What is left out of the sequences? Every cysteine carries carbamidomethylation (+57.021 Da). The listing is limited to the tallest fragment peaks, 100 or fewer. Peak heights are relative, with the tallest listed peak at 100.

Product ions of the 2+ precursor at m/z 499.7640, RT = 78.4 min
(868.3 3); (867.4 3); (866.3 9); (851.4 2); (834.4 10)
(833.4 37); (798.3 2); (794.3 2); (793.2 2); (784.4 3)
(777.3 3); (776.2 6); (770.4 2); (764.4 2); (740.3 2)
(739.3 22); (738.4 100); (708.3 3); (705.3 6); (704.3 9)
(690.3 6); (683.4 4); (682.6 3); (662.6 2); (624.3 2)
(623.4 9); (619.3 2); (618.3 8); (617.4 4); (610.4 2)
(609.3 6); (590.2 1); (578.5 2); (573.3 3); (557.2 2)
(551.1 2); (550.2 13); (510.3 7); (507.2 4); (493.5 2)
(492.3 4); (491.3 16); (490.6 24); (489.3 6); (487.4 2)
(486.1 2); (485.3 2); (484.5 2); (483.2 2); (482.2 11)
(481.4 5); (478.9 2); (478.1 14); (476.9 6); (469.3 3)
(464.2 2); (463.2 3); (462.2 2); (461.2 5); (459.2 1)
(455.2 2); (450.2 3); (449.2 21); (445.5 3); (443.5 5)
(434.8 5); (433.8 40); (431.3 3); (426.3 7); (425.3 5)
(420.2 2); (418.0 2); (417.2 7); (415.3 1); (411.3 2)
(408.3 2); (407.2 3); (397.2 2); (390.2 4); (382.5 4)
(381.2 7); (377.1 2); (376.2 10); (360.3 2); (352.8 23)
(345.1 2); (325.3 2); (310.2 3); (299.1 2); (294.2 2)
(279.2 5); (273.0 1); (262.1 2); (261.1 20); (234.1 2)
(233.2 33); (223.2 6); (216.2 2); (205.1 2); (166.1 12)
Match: FIDIESKF
Certainty: 0.70
Competing matches: FLDIDTKF [0.30]
Peak labels, assuming the first: {"166.1": "y1", "381.2": "y3", "510.3": "y4", "623.4": "y5", "738.4": "y6", "851.4": "y7", "261.1": "b2", "376.2": "b3", "489.3": "b4", "618.3": "b5", "833.4": "b7", "233.2": "a2", "461.2": "a4", "490.6": "p-H2O²⁺", "377.1": "b3 isotope", "619.3": "b5 isotope", "624.3": "y5 isotope", "739.3": "y6 isotope", "834.4": "b7 isotope"}

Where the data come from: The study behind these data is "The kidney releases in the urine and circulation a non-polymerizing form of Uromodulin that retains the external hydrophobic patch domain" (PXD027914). This one is from Homo sapiens. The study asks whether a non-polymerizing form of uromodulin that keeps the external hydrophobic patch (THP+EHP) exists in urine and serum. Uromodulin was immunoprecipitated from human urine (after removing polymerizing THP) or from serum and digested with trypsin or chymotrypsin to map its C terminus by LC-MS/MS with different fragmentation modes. Conditions of this sample: method: Orbitrap Fusion Lumos, chymotrypsin digest, CID. The digestion used chymotrypsin. Fragmentation technique: CID. Fragment m/z values are accurate only to about 0.5.